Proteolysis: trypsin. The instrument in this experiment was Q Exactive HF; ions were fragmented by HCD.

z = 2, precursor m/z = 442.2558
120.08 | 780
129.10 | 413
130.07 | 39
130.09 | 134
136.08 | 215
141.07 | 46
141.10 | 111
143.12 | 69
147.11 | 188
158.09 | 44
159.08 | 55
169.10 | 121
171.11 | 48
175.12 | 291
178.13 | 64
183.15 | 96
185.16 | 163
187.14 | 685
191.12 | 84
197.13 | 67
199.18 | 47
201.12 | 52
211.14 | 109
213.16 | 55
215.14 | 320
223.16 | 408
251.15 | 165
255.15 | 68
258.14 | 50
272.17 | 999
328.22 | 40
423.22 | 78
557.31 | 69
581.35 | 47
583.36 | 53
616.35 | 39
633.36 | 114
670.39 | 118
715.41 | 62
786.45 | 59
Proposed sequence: HLPLFEK (45%); HIPIFEK (45%)
I/L variants: identical fragment masses.
Annotated peaks (best match): 147.11 y1 +K; 423.22 y3 +FE; 633.36 y5 +PL; 251.15 b2 +HL; 129.10 y1-H2O; 130.09 y1-NH3; 258.14 y2-H2O; 616.35 y5-NH3; 223.16 a2; 120.08 immonium F